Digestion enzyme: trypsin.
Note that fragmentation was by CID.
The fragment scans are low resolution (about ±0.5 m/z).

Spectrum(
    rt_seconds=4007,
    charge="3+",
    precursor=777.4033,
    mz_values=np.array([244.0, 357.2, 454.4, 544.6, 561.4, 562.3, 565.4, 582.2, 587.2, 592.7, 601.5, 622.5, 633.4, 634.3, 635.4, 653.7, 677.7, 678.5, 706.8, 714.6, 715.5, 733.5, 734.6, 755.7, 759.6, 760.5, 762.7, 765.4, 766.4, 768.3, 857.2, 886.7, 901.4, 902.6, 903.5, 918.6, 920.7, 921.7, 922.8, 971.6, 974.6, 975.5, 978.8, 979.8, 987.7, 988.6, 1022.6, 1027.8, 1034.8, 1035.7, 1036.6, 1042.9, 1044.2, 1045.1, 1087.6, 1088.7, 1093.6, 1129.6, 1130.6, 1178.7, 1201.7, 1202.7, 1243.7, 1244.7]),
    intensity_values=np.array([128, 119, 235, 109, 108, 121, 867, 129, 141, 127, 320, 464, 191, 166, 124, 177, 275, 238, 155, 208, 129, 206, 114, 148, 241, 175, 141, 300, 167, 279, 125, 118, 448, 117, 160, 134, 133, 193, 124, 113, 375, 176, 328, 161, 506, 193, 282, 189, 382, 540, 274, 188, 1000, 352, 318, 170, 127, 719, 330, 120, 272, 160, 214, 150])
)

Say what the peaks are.
357.2 y3, 901.4 y8, 1129.6 y10, 565.4 y10^2, 1243.7 y11, 622.5 y11^2, 714.6 y13^2, 857.2 y16^2, 978.8 y18^2, 1042.9 y19^2, 733.5 b6, 903.5 b8, 974.6 b9, 1087.6 b10, 544.6 b10^2, 1201.7 b11, 987.7 b18^2, 1044.2 b19^2, 601.5 y5 or b11^2, 734.6 b6+i, 902.6 y8+i, 975.5 b9+i, 1088.7 b10+i, 1130.6 y10+i, 1202.7 b11+i, 1244.7 y11+i

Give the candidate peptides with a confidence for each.
FVQDKDGLAINPMGENIMLPK
Confidence: 0.99